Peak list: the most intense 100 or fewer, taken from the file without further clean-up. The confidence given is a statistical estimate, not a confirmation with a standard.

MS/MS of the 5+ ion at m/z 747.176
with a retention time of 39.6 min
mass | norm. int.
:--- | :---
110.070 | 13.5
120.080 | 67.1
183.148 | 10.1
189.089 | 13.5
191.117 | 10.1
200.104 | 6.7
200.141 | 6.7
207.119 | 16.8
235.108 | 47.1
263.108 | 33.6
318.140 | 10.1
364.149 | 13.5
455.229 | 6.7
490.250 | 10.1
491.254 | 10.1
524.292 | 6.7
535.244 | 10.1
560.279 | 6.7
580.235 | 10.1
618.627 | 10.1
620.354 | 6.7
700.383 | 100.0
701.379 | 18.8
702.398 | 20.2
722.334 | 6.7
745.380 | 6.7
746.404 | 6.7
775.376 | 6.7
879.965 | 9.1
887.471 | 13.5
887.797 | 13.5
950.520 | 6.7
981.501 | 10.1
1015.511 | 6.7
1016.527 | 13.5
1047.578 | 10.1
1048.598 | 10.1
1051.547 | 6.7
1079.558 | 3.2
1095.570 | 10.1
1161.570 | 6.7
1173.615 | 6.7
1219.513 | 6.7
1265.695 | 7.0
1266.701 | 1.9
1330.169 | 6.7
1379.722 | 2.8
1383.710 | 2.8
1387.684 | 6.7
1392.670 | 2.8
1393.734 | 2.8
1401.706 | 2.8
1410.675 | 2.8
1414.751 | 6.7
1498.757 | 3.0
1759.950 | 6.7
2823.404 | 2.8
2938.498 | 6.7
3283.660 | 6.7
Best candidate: FDTSFAQLYSDLDKGFHPIHFAFPHLPLPMSR, probability 0.90
Modifications: none
Monoisotopic mass: 3730.8395 Da
Intensity explained: 52%
Matched peaks:
| m/z | ion |
|---|---|
| 110.07 | imm(H) |
| 120.08 | imm(F) |
| 189.09 | int. TS |
| 200.10 | int. AQ |
| 235.11 | a2+ |
| 263.11 | b2+ |
| 364.15 | b3+ |
| 490.25 | y4+ |
| 524.29 | y9++ |
| 580.24 | b5-H2O+ |
| 700.38 | y6+ |
| 950.52 | y8+ |
| 1047.58 | y9+ |
| 1265.70 | y11+ |
| 1266.70 | y11+ 13C |
| 1330.17 | y23++ |
| 1759.95 | y15+ |

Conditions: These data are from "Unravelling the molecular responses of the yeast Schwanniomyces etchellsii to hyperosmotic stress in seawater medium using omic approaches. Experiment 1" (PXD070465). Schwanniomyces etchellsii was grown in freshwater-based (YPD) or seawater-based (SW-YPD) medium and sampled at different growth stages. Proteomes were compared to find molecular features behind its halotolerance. Experimental condition: organism: Schwanniomyces etchellsii; strain: CECT 11406; material: yeast cells. The protein sample was treated with trypsin for digestion. Measurements were performed with TripleTOF 6600+ as the instrument.